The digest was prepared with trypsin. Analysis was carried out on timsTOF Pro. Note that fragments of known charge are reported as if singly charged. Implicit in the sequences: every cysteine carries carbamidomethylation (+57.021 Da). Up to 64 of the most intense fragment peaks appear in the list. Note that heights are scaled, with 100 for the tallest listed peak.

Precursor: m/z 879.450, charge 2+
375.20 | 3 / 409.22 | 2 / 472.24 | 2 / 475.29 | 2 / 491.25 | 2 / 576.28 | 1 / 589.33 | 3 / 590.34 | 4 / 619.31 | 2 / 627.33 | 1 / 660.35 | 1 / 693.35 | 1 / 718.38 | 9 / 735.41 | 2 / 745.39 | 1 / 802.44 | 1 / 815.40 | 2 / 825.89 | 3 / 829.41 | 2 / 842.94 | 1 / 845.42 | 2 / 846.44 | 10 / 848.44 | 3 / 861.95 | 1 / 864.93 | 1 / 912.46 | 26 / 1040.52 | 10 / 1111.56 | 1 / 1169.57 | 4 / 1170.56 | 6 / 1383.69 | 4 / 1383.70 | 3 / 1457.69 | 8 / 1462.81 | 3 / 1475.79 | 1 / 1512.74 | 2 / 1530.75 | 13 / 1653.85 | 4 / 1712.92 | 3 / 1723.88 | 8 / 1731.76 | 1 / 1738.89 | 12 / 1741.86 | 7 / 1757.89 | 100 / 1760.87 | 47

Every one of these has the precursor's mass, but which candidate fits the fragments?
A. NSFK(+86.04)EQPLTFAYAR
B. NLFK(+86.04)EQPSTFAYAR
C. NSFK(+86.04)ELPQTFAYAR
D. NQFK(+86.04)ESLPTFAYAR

Best fit: B
Matched b and y ions by option: 3 for A, 14 for B, 3 for C and 3 for D.

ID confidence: 0.90
Matched peaks: {"409.22": "y3", "627.33": "y5", "815.40": "y7", "912.46": "y8", "1040.52": "y9", "1169.57": "y10", "1383.69": "y11", "1530.75": "y12", "375.20": "b3", "589.33": "b4", "718.38": "b5", "846.44": "b6", "472.24": "b7 2+", "1512.74": "b12", "576.28": "y10-H2O 2+", "829.41": "b6-NH3", "1757.89": "prec", "475.29": "internal LFK(+86.04)", "491.25": "internal FK(+86.04)E", "619.31": "internal FK(+86.04)EQ"}